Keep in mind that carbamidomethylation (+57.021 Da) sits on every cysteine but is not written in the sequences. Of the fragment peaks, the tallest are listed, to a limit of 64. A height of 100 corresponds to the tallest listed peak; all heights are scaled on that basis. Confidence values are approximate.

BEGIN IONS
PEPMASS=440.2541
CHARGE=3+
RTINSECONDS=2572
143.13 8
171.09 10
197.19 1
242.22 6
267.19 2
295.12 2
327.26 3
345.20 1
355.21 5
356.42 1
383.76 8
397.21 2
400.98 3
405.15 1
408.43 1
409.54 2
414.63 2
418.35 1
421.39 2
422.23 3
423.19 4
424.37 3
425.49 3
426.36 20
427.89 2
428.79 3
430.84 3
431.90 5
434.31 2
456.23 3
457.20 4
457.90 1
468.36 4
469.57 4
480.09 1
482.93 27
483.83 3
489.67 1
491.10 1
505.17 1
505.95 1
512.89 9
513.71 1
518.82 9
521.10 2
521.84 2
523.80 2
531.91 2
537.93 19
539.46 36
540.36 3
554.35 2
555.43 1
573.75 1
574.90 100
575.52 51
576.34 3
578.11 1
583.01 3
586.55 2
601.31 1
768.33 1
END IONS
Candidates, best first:
1. GLALLCHPNPVK [99%]
PTMs: only the fixed ones | Monoisotopic mass: 1317.7227 Da | Precursor mass error: +13.4 ppm | Backbone bonds with an ion: 5 of 11 | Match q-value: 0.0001 | Observed mass: 1317.740 Da
Fragment ions: {"y4": 457.20, "y7^2": 426.36, "y8^2": 482.93, "y9^2": 539.46, "y10^2": 574.90, "b2": 171.09, "b3": 242.22, "b4": 355.21, "b5": 468.36, "b8^2": 431.90, "a2": 143.13}

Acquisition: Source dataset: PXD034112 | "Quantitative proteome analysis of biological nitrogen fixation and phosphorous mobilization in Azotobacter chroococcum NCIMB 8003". Cleavage enzyme: trypsin. Acquisition details: instrument Orbitrap Fusion, fragmentation CID. Expect fragment mass errors of up to 0.5 m/z.